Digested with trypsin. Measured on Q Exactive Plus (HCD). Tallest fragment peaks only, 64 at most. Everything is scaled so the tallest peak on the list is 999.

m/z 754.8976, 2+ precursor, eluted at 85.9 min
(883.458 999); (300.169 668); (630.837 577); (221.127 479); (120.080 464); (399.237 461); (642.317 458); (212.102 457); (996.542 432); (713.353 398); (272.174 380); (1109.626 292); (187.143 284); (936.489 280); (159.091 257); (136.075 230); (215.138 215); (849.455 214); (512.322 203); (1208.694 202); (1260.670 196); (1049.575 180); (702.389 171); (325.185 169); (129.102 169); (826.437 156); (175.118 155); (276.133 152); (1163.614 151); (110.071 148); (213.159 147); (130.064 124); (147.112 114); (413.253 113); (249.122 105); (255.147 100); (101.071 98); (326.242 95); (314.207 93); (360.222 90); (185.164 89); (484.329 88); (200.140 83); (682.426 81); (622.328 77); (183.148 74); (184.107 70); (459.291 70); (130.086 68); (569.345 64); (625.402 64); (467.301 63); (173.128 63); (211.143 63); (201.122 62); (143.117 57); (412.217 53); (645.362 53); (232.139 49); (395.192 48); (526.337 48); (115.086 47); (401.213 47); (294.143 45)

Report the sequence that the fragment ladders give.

Neutral mass 1507.781 Da (precursor m/z 754.8976, 2+).

In the y series, reading runs from the C-terminus and begins at water plus a proton (19.018):
y1 147.112: +128.094 = K
y3 360.222: +213.110 = a mass that would fit G + R, or N + V
y4 459.291: +99.069 = V
y5 645.362: +186.071 = W
y6 702.389: +57.027 = G
y7 849.455: +147.066 = F
y8 936.489: +87.034 = S
y9 1049.575: +113.086 = L/I
y10 1163.614: +114.039 = N
y11 1260.670: +97.056 = P
Taking the last y ion from MH+ leaves 248.12 = a mass that would fit F + T

Combined: [248.12]PNLSFGWV[213.110]K. These steps give only the mass of each gap. Read L as L or I.

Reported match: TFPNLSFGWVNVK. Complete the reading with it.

Gap 248.12 -> TF (248.116)
Gap 213.110 -> NV (213.111)
The whole peptide comes to 1507.782 Da, against 1507.781 measured.

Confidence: 99%
Interpreted peaks: immonium F (120.080), y1-H2O (129.102), y1-NH3 (130.086), y1 (147.112), immonium W (159.091), a2 (221.127), b2 (249.122), PNL internal (325.185), y3 (360.222), PNLS internal (412.217), y4 (459.291), y11-NH3^2 (622.328), y11^2 (630.837), b6-H2O (642.317), y5 (645.362), y6 (702.389), y7 (849.455), y8 (936.489), y9 (1049.575), y10 (1163.614), y11 (1260.670)
Further peaks fit a co-eluting peptide: WLVLIGIAPGSPER/2 at m/z 754.44, with y1 (175.118), b2 (300.169), b3 (399.237), y3 (401.213), b4 (512.322), b5 (625.402), b6 (682.426), y7 (713.353), y8 (826.437), y9 (883.458), y10 (996.542), y11 (1109.626), y12 (1208.694)